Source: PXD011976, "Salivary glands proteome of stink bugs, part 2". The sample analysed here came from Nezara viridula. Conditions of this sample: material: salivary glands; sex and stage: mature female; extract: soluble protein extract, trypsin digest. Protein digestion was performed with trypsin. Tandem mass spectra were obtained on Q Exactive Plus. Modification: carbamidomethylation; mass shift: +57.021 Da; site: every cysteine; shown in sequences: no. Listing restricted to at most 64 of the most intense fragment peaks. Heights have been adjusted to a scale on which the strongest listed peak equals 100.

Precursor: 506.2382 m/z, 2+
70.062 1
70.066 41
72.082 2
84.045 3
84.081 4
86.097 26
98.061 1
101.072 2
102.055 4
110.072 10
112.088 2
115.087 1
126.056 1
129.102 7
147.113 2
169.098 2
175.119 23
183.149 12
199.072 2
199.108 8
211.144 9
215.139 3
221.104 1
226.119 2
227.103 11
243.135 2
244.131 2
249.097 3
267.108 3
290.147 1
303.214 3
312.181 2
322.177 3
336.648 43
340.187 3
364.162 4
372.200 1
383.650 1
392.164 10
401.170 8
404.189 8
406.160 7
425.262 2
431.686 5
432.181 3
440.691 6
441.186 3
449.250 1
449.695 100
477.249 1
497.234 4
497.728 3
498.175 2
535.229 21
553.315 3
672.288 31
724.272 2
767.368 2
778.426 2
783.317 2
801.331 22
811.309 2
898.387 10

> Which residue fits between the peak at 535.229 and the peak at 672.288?
Gap: 137.059 | Match: histidine (H) | Residue mass: 137.059

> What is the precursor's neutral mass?
Taking the proton mass 1.00728 off the m/z and then multiplying by 2 gives 1010.462 Da.

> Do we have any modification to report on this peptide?
No, none.

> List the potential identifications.
LPEHMNDR
Chance of being right: 0.99

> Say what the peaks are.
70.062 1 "unassigned"
70.066 41 "Imm-P"
72.082 2 "unassigned"
84.045 3 "Imm-E-18"
84.081 4 "unassigned"
86.097 26 "Imm-L/I"
98.061 1 "unassigned"
101.072 2 "unassigned"
102.055 4 "Imm-E"
110.072 10 "Imm-H"
112.088 2 "Imm-R-17"
115.087 1 "unassigned"
126.056 1 "unassigned"
129.102 7 "unassigned"
147.113 2 "unassigned"
169.098 2 "unassigned"
175.119 23 "y_1"
183.149 12 "a_2"
199.072 2 "unassigned"
199.108 8 "int PE-28"
211.144 9 "b_2"
215.139 3 "unassigned"
221.104 1 "unassigned"
226.119 2 "unassigned"
227.103 11 "int PE"
243.135 2 "unassigned"
244.131 2 "unassigned"
249.097 3 "int EH-18"
267.108 3 "int EH"
290.147 1 "y_2"
303.214 3 "unassigned"
312.181 2 "unassigned"
322.177 3 "b_3-18"
336.648 43 "y_5^2+"
340.187 3 "b_3"
364.162 4 "int PEH"
372.200 1 "unassigned"
383.650 1 "unassigned"
392.164 10 "y_6-18^2+"
401.170 8 "y_6^2+"
404.189 8 "y_3"
406.160 7 "unassigned"
425.262 2 "unassigned"
431.686 5 "unassigned"
432.181 3 "unassigned"
440.691 6 "y_7-18^2+"
441.186 3 "y_7-17^2+"
449.250 1 "a_4"
449.695 100 "y_7^2+"
477.249 1 "b_4"
497.234 4 "precursor-18^2+"
497.728 3 "precursor-17^2+"
498.175 2 "int HMND"
535.229 21 "y_4"
553.315 3 "unassigned"
672.288 31 "y_5"
724.272 2 "int PEHMND"
767.368 2 "unassigned"
778.426 2 "unassigned"
783.317 2 "y_6-18"
801.331 22 "y_6"
811.309 2 "unassigned"
898.387 10 "y_7"

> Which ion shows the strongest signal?
Identity of m/z 449.695: y_7^2+ - the last 7 residues (PEHMNDR), charge 2+.